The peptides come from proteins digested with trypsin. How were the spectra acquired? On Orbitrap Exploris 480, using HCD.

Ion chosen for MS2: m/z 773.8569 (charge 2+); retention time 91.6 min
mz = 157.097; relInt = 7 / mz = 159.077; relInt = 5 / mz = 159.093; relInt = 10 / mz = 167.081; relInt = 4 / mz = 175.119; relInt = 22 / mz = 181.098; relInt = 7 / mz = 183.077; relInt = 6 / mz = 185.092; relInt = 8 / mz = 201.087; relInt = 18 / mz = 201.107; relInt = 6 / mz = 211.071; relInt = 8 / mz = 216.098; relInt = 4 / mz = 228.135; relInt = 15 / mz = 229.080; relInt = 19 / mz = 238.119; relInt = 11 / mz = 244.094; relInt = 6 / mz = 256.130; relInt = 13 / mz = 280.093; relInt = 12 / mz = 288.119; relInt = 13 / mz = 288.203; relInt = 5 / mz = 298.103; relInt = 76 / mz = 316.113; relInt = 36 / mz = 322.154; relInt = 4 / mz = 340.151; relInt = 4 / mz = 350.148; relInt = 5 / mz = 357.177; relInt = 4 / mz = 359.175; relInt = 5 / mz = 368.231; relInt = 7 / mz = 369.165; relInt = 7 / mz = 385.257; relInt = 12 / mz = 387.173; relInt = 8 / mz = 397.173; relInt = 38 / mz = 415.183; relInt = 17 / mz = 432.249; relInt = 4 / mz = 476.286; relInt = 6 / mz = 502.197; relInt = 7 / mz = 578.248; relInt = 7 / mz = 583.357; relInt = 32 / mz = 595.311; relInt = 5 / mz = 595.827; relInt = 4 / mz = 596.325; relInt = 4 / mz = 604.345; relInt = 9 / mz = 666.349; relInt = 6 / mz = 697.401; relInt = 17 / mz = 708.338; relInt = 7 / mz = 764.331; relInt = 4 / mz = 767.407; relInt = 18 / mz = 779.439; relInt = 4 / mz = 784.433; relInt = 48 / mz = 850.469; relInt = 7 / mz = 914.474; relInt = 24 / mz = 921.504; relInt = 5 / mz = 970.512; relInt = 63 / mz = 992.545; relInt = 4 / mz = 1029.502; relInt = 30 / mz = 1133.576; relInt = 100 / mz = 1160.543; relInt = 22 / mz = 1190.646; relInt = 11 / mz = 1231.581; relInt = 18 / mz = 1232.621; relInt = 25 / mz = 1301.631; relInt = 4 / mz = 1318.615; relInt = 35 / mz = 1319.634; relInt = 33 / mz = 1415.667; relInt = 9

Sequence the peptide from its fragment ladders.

Neutral mass 1545.699 Da (precursor m/z 773.8569, 2+).

Reading from the C-terminal end, the y series starts at water plus a proton (19.018):
y1 175.119: +156.101 = R
y2 288.203: +113.084 = L/I
y4 476.286: +188.083 = maybe S + T; order not shown
y5 604.345: +128.059 = Q
y6 767.407: +163.062 = Y
y7 914.474: +147.067 = F
y8 1029.502: +115.028 = D
y9 1160.543: +131.041 = M
y10 1231.581: +71.038 = A
y11 1318.615: +87.034 = S
y12 1415.667: +97.052 = P
MH+ - last y ion: 131.04 = M

Reading, N- to C-terminus: MPSAMDFYQ<188.083>LR (unresolved stretches are given as masses). L stands for leucine or isoleucine, which have the same mass.

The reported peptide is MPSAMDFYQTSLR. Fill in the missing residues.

TS accounts for the 188.083 gap (calc. 188.080).
Its calculated mass is 1545.696 Da, and the precursor gives 1545.699.

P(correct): 99%
Peak assignments:
175.12  y1
288.20  y2
476.29  y4
604.35  y5
767.41  y6
914.47  y7
1029.50  y8
1160.54  y9
1231.58  y10
1318.62  y11
1415.67  y12
708.34  y12^2
387.17  b4
201.11  a2
359.18  a4
238.12  int(PSA-H2O)
256.13  int(PSA)
502.20  int(PSAMD)